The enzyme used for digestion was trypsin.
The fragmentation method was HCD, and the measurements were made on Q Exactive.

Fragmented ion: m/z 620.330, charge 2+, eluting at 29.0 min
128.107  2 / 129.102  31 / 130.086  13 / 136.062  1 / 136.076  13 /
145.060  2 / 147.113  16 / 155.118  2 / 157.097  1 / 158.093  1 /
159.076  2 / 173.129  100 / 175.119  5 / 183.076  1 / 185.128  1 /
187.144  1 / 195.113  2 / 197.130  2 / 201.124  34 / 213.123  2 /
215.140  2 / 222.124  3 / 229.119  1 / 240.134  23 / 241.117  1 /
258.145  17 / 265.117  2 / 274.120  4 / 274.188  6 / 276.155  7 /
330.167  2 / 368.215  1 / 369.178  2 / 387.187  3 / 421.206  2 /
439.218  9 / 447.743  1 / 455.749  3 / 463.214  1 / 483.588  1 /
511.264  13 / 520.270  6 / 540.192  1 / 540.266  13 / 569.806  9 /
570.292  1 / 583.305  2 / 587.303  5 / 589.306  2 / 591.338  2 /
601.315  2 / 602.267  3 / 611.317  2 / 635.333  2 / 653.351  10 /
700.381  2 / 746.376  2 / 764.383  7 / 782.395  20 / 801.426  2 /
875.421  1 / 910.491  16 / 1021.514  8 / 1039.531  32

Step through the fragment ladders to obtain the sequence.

The precursor appears at m/z 620.330 with charge 2+; its neutral mass is 1238.645 Da.

y series (read from the C-terminus; start 19.018, water plus a proton):
y1 147.113: +128.095 = K
y2 276.155: +129.042 = E
y3 439.218: +163.063 = Y
y4 540.266: +101.048 = T
y5 653.351: +113.085 = L/I
y6 782.395: +129.044 = E
y7 910.491: +128.096 = K
y8 1039.531: +129.040 = E
Delta mass, final y ion to intact peptide (MH+): 200.12 = a gap, perhaps L/I + S, or T + V

b ions: N-terminus first, starting mass one proton (1.007):
b2 201.124: +200.117 = a gap, perhaps L/I + S, or T + V
b3 330.167: +129.043 = E
b5 587.303: +257.136 = a gap, perhaps A + W, or E + K, or R + T

These singly charged ions give only part of the sequence: [200.117 Da]EKELTYEK. I and L are not distinguished.

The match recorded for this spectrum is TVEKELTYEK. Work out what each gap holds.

TV weighs 200.116, for the gap of 200.117.
Peptide mass: 1238.639 Da (calculated).

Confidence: secure
Fragment ions:
ion	m/z
y1-H2O	129.102
y1-NH3	130.086
immonium Y	136.076
y1	147.113
a2	173.129
int(LT-CO)	187.144
int(LT-H2O)	197.130
b2	201.124
int(LT)	215.140
int(VE)	229.119
y2-H2O	258.145
int(TY)	265.117
y2	276.155
b3	330.167
int(EKE-H2O)	369.178
int(EKE)	387.187
y3-H2O	421.206
y3	439.218
y7^2	455.749
y8-H2O^2	511.264
y8^2	520.270
y4	540.266
y9^2	569.806
b5	587.303
parent-H2O^2	611.317
y5	653.351
y6-H2O	764.383
y6	782.395
y7	910.491
y8-H2O	1021.514
y8	1039.531